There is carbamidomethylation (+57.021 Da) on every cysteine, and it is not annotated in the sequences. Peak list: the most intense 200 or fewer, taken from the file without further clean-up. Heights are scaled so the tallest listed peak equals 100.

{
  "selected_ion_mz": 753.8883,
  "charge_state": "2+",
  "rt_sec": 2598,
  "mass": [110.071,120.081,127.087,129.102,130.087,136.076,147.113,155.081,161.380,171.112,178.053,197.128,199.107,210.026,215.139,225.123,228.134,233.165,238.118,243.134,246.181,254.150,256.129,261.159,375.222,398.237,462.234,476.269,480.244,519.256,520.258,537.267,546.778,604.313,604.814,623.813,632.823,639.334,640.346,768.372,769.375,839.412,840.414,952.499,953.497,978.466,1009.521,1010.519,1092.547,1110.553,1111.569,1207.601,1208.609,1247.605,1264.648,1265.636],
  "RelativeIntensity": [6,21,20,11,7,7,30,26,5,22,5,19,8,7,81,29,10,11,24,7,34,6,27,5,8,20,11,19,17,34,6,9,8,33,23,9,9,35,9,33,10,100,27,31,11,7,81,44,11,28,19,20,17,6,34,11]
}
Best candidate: ELGPTGLAEYTEVK (prob. 0.99)
Modified residues: none
Elemental formula: C67H107N15O24
Precursor error: +0.5 ppm
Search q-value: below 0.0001
Protein: Betaine-aldehyde dehydrogenase (RAM_13295, A0A9R0NUZ7)
Precursor neutral mass: 1505.762 Da
Labelled peaks: [(147.113, "y1"), (246.181, "y2"), (375.222, "y3"), (476.269, "y4"), (639.334, "y5"), (768.372, "y6"), (839.412, "y7"), (952.499, "y8"), (1009.521, "y9"), (1110.553, "y10"), (604.313, "y11^2+"), (1264.648, "y12"), (632.823, "y12^2+"), (243.134, "b2"), (129.102, "y1-H2O"), (130.087, "y1-NH3"), (1092.547, "y10-H2O"), (546.778, "y10-H2O^2+"), (1247.605, "y12-NH3"), (623.813, "y12-H2O^2+"), (225.123, "b2-H2O"), (480.244, "b5-H2O"), (537.267, "b6-H2O"), (215.139, "a2"), (127.087, "int GP-CO"), (155.081, "int GP"), (171.112, "int LG"), (199.107, "int PT"), (238.118, "int GPT-H2O"), (256.129, "int GPT"), (136.076, "Y immonium"), (604.814, "y11^2+ 13C"), (769.375, "y6 13C"), (840.414, "y7 13C"), (953.497, "y8 13C"), (1010.519, "y9 13C")]

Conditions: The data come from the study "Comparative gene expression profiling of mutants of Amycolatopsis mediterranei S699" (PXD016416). The sample was obtained from Amycolatopsis mediterranei S699. Sample conditions: material: cells. Digestion: trypsin. Tandem mass spectra were obtained on Q Exactive.